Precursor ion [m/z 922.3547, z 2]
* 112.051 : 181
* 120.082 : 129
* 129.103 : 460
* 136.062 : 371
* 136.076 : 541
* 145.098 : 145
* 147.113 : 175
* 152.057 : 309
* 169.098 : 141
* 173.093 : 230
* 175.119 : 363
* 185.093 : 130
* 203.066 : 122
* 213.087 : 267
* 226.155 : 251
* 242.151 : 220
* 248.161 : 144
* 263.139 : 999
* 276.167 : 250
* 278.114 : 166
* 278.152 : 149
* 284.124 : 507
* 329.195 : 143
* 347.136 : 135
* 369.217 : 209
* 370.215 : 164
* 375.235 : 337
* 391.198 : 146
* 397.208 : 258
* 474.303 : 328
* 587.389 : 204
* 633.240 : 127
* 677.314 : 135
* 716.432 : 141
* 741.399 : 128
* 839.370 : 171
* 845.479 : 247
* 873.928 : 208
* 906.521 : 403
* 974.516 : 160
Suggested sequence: YNS(ph)ES(ph)EEEEIVVTR (0.99)
Modified residues: phosphorylation on S3 and phosphorylation on S5 | Share of listed intensity explained: 29% | Bond coverage: 9 of 13 | Stretches of unproven order: Y1-N2, S3-E6
Ions assigned: y1+ (175.119), y2+ (276.167), y3+ (375.235), y4+ (474.303), y5+ (587.389), y6+ (716.432), y7+ (845.479), y8+ (974.516), b2+ (278.114), b3-H3PO4+ (347.136), Imm-Y (136.076)

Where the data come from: The sample under study is from Neurospora crassa. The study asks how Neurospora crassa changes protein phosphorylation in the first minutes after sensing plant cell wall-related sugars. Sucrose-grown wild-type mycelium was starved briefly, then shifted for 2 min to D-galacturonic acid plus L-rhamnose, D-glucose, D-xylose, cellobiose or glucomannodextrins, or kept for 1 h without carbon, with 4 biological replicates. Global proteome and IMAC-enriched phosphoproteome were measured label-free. Experimental condition: strain: FGSC 2489; genotype: wild type; medium: Vogel's salts, pre-grown on 2% sucrose; treatment: cellobiose; dose: 0.5%; time: 2 minute; extract: IMAC phosphopeptide enrichment. Recorded on Q Exactive.